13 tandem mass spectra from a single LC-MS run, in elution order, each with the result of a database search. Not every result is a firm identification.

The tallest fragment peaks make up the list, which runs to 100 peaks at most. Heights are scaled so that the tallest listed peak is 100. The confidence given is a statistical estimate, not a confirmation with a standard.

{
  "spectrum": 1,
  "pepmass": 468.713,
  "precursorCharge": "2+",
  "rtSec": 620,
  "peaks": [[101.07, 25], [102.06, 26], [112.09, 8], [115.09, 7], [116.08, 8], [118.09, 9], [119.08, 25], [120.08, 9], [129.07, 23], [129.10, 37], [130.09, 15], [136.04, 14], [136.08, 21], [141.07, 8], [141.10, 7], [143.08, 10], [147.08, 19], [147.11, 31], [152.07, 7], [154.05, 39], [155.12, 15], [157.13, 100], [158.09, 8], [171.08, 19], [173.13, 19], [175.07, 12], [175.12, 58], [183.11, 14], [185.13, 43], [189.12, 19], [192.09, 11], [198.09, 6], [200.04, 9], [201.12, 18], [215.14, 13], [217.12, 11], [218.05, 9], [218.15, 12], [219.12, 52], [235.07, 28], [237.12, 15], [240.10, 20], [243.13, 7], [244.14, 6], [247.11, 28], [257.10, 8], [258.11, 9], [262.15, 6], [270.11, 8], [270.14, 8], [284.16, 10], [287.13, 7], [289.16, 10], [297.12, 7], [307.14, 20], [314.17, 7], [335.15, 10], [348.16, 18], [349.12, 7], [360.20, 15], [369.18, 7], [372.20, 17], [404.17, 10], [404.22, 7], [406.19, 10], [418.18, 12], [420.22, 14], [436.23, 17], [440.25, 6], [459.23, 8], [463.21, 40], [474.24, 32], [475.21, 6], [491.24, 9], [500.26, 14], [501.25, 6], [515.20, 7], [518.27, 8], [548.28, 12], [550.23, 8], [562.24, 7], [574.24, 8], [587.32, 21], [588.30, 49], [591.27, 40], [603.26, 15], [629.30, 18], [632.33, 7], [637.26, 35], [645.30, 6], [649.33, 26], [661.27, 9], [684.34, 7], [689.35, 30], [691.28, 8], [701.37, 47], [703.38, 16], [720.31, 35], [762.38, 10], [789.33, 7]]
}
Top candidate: not identified

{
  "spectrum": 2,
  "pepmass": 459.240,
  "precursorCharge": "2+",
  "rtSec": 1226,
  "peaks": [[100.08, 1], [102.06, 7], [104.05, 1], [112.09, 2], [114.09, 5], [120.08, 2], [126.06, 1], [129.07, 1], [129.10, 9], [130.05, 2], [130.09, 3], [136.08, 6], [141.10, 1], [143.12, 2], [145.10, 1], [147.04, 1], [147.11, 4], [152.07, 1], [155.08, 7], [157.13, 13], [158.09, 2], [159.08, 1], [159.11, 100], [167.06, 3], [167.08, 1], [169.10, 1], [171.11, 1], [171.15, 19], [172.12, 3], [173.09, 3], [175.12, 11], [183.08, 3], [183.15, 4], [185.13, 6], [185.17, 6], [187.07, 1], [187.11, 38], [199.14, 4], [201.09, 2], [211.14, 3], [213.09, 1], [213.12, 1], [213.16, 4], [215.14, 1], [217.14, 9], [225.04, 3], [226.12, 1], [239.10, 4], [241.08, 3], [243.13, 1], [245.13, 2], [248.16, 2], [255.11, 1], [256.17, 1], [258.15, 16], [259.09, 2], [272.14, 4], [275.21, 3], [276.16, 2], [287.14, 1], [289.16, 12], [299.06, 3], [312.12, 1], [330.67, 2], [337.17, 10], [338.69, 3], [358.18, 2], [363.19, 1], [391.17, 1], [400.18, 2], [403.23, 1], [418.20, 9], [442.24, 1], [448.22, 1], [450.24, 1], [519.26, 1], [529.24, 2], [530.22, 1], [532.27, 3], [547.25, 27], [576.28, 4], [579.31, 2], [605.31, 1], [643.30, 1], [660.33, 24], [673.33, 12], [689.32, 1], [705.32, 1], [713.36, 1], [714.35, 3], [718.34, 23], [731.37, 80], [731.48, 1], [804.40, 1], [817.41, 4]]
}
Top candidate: SVALEENR (prob. 90%)
PTMs: none
Explained intensity: 63%
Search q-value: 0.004
Protein: TBCC domain-containing protein 1 (AXG93_3661s1320, A0A176VKM6)
Peak assignments: 175.12 y1, 289.16 y2, 418.20 y3, 547.25 y4, 660.33 y5, 330.67 y5^2, 731.37 y6, 187.11 b2, 258.15 b3, 158.09 y1-NH3, 272.14 y2-NH3, 529.24 y4-H2O, 530.22 y4-NH3, 643.30 y5-NH3, 713.36 y6-H2O, 714.35 y6-NH3, 169.10 b2-H2O, 159.11 a2, 450.24 precursor-H2O^2, 143.12 VA-CO internal, 157.13 AL-CO internal, 171.11 VA internal, 185.13 AL internal, 215.14 LE-CO internal, 241.08 EE-H2O internal, 243.13 LE internal, 259.09 EE internal, 102.06 Imm-E, 112.09 Imm-R-NH3

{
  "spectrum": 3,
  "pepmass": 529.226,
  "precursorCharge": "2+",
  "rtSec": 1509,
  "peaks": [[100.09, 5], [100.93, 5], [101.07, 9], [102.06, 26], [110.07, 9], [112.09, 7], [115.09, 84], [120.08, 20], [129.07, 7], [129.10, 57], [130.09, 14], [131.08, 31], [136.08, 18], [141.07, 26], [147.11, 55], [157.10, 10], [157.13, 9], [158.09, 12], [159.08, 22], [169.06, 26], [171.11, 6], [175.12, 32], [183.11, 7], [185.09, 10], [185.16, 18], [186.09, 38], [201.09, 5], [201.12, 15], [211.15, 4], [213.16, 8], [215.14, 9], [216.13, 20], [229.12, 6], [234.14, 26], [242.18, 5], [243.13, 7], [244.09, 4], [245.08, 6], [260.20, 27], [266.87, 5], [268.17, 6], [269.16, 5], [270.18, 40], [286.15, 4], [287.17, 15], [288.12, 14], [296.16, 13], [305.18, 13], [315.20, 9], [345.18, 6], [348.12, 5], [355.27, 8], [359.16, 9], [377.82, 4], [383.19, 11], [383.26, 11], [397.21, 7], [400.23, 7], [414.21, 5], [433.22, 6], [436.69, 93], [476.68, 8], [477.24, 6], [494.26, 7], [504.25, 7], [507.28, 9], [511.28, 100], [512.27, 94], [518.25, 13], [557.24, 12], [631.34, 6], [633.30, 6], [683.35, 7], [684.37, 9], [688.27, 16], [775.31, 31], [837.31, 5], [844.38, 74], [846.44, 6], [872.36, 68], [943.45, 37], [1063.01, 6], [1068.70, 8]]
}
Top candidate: ANPSMC[Carbamidomethyl]SYK (prob. 95%)
PTMs: carbamidomethylation on C6
Explained intensity: 29%
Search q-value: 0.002
Peak assignments: 147.11 y1, 397.21 y3, 557.24 y4, 688.27 y5, 775.31 y6, 872.36 y7, 436.69 y7^2, 186.09 b2, 129.10 y1-H2O, 130.09 y1-NH3, 169.06 b2-NH3, 158.09 a2, 136.08 Imm-Y

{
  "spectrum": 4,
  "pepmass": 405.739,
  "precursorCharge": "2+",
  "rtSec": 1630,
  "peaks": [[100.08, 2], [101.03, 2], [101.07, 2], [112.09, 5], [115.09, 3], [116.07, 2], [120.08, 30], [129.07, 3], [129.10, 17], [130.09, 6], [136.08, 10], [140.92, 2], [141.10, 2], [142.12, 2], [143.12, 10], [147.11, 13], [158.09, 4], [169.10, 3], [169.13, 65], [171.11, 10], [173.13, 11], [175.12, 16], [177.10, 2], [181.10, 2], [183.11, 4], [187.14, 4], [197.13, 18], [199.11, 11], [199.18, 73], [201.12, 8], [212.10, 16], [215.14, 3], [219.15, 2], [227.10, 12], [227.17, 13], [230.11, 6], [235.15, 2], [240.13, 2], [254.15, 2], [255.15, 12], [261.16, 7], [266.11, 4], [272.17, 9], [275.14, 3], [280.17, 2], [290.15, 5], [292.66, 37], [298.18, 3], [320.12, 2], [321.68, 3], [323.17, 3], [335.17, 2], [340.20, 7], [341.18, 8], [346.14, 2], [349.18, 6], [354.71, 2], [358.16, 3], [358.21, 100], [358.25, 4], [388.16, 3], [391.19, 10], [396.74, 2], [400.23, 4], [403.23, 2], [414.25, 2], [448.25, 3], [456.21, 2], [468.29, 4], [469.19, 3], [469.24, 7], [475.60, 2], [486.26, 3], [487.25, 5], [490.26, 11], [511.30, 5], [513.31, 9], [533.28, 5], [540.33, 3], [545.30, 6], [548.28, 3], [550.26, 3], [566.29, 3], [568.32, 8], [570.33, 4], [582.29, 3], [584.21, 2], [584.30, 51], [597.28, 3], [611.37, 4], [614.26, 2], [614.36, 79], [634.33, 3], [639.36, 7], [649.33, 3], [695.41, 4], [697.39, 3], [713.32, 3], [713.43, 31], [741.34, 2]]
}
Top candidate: ILPEPNK (prob. 98%)
PTMs: none
Explained intensity: 38%
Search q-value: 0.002
Protein: Glycosyl transferase family 3 domain-containing protein (AXG93_4773s1320, A0A176WJE7)
Peak assignments: 147.11 y1, 261.16 y2, 358.21 y3, 487.25 y4, 584.30 y5, 292.66 y5^2, 697.39 y6, 227.17 b2, 129.10 y1-H2O, 130.09 y1-NH3, 340.20 y3-H2O, 341.18 y3-NH3, 469.24 y4-H2O, 566.29 y5-H2O, 199.18 a2, 396.74 precursor-H2O^2

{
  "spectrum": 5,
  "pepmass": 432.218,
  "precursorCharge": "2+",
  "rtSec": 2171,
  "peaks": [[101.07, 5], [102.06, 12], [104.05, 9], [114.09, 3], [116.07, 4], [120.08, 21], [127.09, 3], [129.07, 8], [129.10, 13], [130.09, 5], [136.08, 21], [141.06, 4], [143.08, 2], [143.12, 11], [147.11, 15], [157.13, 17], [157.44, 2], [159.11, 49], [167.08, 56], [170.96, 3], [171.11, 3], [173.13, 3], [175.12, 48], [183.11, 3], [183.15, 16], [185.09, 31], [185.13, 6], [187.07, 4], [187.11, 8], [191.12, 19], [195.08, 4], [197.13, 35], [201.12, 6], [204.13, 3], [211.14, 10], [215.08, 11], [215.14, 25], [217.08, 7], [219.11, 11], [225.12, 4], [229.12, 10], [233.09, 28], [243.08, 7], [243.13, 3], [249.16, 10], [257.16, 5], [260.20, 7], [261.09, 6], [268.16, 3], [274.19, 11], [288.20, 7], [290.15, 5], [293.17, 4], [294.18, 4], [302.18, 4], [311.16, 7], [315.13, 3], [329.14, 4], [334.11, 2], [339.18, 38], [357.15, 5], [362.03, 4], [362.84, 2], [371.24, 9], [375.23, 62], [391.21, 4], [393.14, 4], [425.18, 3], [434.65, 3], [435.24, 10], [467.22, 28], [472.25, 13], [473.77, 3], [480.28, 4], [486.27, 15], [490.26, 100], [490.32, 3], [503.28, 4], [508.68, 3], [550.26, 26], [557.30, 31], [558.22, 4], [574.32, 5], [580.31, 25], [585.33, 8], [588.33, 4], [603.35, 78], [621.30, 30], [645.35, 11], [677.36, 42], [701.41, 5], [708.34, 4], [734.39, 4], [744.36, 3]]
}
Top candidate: EMLDTVR (prob. 95%)
PTMs: none
Explained intensity: 32%
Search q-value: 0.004
Peak assignments: 175.12 y1, 274.19 y2, 375.23 y3, 490.26 y4, 603.35 y5, 302.18 y5^2, 734.39 y6, 261.09 b2, 257.16 y2-NH3, 472.25 y4-H2O, 585.33 y5-H2O, 293.17 y5-H2O^2, 243.08 b2-H2O, 102.06 a1, 233.09 a2, 104.05 Imm-M

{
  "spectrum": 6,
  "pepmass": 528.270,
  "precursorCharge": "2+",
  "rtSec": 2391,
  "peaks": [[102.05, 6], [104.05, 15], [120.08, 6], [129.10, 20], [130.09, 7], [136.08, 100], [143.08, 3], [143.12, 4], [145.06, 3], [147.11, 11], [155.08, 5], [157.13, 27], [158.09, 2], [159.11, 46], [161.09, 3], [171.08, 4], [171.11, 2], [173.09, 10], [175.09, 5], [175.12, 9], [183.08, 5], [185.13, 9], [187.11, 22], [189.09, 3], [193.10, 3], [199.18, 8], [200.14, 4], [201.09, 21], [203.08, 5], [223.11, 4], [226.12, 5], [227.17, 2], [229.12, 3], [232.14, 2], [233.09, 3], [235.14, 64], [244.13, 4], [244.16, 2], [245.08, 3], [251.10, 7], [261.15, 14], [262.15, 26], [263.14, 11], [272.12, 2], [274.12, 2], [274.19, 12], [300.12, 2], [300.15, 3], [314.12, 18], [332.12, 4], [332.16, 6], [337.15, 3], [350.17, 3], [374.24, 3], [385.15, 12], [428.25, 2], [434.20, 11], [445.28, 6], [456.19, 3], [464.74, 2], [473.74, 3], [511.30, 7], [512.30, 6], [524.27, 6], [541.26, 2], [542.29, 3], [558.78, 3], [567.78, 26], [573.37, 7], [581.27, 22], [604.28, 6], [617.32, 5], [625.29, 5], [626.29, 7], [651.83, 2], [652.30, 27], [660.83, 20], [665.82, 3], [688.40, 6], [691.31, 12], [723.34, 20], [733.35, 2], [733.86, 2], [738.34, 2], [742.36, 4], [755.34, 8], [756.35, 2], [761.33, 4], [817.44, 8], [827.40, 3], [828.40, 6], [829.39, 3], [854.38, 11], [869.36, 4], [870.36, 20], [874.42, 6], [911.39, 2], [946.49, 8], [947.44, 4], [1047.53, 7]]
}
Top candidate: none found
Part of the spectrum fits: EAMAAFGDSR (2+, m/z 527.73): 175.12 y1, 201.09 b2, 262.15 y2, 332.12 b3, 434.20 y4, 581.27 y5, 652.30 y6, 723.34 y7, 854.38 y8

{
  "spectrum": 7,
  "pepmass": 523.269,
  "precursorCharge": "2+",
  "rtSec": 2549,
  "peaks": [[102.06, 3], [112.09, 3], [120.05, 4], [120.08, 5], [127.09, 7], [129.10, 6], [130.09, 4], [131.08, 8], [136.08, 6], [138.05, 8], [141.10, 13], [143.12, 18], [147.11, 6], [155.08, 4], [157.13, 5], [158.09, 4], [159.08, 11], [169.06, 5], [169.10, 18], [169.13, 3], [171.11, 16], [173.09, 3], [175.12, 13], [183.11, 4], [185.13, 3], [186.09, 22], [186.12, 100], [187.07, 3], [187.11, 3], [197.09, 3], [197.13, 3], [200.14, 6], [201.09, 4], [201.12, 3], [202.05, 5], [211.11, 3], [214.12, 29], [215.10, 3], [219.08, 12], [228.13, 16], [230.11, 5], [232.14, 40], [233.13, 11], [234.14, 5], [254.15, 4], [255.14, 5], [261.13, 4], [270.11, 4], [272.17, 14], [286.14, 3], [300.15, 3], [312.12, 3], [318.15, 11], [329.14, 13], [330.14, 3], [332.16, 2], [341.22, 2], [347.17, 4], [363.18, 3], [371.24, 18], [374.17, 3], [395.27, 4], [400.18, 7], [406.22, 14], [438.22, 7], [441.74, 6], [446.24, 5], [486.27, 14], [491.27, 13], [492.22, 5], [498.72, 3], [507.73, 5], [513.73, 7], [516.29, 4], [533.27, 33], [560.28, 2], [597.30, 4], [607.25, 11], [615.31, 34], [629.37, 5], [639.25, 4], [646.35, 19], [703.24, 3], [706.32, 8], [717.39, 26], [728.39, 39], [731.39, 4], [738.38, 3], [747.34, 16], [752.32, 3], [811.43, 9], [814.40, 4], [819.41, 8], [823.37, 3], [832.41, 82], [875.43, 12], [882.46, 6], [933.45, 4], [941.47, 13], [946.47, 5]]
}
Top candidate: NVDALSVDGR (prob. 99%)
PTMs: none
Explained intensity: 39%
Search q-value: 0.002
Protein: Enoyl reductase (ER) domain-containing protein (AXG93_620s1240, A0A176VRH3)
Peak assignments: 175.12 y1, 232.14 y2, 347.17 y3, 446.24 y4, 533.27 y5, 646.35 y6, 717.39 y7, 832.41 y8, 214.12 b2, 329.14 b3, 400.18 b4, 158.09 y1-NH3, 330.14 y3-NH3, 197.09 b2-NH3, 312.12 b3-NH3, 186.12 a2, 286.14 VDA internal, 300.15 DAL internal, 112.09 Imm-R-NH3
Probable co-eluting peptide: LNLVDEESK (2+, m/z 523.77): 147.11 y1, 228.13 b2, 234.14 y2, 341.22 b3, 607.25 y5, 706.32 y6, 819.41 y7, 933.45 y8

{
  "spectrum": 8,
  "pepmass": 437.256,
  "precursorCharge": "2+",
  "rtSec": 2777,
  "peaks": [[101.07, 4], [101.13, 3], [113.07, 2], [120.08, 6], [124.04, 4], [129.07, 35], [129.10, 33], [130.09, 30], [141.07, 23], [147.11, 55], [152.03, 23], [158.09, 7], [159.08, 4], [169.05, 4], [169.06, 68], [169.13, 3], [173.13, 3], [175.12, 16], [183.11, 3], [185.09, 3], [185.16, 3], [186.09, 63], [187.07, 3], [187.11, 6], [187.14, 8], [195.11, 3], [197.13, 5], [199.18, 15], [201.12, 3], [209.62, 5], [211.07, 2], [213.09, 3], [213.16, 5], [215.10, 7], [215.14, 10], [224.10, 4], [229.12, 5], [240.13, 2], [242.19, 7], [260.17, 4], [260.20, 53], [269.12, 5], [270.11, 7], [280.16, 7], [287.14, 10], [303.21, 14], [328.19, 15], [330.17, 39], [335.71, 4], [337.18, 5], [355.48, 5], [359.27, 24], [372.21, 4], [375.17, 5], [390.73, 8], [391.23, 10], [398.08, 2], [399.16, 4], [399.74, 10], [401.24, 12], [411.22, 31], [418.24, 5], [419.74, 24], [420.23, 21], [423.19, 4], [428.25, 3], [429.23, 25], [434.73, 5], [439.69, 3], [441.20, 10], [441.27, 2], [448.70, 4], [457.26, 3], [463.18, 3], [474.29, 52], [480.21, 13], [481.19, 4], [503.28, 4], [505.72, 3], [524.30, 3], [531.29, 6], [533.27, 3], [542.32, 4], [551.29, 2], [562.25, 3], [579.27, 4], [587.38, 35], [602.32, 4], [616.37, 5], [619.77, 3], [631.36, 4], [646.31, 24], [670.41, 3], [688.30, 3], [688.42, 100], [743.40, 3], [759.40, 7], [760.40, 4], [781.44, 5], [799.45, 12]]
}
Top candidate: GQTLDVLK (prob. 98%)
PTMs: none
Explained intensity: 61%
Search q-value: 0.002
Protein: Phospholipase A-2-activating protein (AXG93_1587s1290, A0A176WP14)
Peak assignments: 147.11 y1, 260.20 y2, 359.27 y3, 474.29 y4, 587.38 y5, 688.42 y6, 186.09 b2, 287.14 b3, 129.10 y1-H2O, 130.09 y1-NH3, 242.19 y2-H2O, 457.26 y4-NH3, 670.41 y6-H2O, 335.71 y6-H2O^2, 799.45 y7-NH3, 399.74 y7-H2O^2, 169.06 b2-NH3, 269.12 b3-H2O, 270.11 b3-NH3, 158.09 a2, 428.25 precursor-H2O^2, 185.16 VL-CO internal, 187.11 DV-CO internal, 187.14 TL-CO internal, 197.13 TL-H2O internal, 201.12 LD-CO internal, 213.16 VL internal, 215.10 DV internal, 215.14 TL internal, 229.12 LD internal, 328.19 LDV internal, 330.17 TLD internal, 429.23 TLDV internal, 441.27 LDVL internal, 101.07 Imm-Q

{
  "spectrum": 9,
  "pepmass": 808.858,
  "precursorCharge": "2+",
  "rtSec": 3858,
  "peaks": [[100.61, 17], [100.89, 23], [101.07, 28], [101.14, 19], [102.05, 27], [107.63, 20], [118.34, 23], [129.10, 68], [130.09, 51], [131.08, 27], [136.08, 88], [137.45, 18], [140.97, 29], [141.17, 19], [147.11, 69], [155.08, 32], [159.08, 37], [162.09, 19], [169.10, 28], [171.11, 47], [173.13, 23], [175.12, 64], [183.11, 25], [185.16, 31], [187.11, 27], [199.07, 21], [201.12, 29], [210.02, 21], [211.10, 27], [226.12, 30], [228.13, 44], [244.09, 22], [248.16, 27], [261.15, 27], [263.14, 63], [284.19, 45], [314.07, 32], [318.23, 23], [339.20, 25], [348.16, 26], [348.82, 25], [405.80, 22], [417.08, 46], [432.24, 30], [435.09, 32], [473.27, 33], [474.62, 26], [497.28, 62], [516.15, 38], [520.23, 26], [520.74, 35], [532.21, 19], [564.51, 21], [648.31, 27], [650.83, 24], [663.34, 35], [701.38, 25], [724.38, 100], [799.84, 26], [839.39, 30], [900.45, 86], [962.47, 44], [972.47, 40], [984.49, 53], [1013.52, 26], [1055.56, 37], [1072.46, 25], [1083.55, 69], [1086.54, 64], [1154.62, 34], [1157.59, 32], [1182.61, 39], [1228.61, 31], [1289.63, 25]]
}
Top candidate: not identified

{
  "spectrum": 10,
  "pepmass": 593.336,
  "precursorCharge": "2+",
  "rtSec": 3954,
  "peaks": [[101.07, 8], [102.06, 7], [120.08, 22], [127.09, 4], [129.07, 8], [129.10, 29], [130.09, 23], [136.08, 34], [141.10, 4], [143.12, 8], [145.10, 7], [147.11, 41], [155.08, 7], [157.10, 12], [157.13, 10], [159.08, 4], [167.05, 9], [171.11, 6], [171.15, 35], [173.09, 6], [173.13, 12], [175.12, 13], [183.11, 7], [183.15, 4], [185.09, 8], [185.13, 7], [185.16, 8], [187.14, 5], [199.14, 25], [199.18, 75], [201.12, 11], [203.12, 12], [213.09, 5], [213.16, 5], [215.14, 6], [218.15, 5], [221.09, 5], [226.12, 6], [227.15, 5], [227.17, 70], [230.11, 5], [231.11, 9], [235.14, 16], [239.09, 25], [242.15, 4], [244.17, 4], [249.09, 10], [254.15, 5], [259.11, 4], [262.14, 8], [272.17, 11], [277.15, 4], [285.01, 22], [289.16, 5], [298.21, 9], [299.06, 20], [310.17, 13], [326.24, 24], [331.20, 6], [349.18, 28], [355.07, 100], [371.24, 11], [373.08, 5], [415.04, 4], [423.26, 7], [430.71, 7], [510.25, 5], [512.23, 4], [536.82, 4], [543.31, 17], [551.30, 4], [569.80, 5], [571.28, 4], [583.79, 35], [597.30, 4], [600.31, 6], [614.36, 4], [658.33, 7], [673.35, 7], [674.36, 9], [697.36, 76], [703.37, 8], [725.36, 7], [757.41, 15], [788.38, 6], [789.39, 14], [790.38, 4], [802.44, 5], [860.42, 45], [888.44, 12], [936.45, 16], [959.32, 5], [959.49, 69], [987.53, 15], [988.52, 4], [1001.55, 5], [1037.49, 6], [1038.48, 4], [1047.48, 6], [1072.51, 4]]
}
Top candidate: VVVMVDPVEAK (prob. 80%)
Peak assignments: 147.11 y1, 218.15 y2, 543.31 y5, 757.41 y7, 888.44 y8, 199.14 b2, 298.21 b3, 129.10 y1-H2O, 130.09 y1-NH3, 201.12 y2-NH3, 171.15 a2, 102.06 Imm-E

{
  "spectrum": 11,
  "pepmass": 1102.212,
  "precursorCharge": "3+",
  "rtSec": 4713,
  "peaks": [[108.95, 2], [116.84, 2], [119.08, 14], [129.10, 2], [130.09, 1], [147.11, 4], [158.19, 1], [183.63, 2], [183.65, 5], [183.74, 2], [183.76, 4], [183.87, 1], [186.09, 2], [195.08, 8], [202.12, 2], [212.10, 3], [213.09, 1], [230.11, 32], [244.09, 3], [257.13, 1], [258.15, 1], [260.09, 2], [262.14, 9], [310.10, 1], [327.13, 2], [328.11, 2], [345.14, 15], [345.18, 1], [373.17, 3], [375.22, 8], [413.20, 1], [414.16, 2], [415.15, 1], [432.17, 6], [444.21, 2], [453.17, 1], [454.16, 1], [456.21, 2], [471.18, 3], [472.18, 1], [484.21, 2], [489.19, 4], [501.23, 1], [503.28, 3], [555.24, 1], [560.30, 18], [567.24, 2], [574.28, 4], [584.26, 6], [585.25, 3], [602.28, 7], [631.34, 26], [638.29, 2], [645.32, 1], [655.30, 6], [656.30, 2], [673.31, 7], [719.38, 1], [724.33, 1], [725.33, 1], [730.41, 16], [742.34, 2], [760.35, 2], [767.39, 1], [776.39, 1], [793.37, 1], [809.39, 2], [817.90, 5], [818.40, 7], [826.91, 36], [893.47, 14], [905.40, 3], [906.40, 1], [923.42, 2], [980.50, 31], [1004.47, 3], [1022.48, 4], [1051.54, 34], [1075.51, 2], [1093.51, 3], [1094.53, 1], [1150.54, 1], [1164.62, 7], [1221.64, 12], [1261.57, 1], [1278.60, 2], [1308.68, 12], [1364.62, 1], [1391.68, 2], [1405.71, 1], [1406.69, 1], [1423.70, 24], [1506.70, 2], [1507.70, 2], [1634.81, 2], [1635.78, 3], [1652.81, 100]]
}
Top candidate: unassigned

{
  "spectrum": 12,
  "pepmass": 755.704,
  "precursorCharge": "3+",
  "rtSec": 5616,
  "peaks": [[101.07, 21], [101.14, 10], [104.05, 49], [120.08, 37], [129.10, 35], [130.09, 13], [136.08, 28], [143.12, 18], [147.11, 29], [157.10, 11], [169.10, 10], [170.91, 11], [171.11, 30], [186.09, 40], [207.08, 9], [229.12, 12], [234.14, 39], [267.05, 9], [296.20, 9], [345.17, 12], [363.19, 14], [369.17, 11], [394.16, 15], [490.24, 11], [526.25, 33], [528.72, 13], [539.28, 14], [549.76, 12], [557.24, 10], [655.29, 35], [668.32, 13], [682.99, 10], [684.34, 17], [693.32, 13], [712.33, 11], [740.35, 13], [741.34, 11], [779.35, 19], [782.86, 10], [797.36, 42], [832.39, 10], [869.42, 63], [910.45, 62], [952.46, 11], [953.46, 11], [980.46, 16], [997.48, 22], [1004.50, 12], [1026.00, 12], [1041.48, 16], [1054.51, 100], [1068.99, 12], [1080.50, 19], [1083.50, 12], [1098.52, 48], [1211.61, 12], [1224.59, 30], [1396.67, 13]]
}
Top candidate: no reliable match

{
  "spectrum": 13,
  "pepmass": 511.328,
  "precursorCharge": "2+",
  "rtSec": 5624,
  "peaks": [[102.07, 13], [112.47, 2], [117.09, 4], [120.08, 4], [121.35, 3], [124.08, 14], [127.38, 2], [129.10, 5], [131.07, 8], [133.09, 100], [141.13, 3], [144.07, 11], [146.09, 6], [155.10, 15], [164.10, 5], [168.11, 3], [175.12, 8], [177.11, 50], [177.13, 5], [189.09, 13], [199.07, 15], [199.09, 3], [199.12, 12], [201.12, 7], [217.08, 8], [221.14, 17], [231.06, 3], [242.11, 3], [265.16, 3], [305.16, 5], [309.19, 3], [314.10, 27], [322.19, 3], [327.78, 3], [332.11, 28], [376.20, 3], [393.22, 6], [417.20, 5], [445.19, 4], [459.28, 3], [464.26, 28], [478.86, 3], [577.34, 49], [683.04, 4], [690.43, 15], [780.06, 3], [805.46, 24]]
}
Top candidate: not identified
Part of the spectrum fits: DTDILAAFR (2+, m/z 511.27): 175.12 y1, 217.08 b2, 322.19 y2, 332.11 b3, 393.22 y3, 445.19 b4, 464.26 y4, 577.34 y5, 690.43 y6, 805.46 y7

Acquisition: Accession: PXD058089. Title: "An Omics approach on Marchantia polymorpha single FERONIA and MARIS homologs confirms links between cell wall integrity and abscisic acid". The biological source of the sample is Marchantia polymorpha. Recorded for this sample: run type: fraction series; material: thallus with rhizoids; pooled conditions: Tak-1, Tak-2, Mpfer-1, Mpmri-1; extract: strong cation exchange fractionation; fraction: SCX fraction 5. The protease used was trypsin. Spectra from Q Exactive Plus, fragmentation method HCD.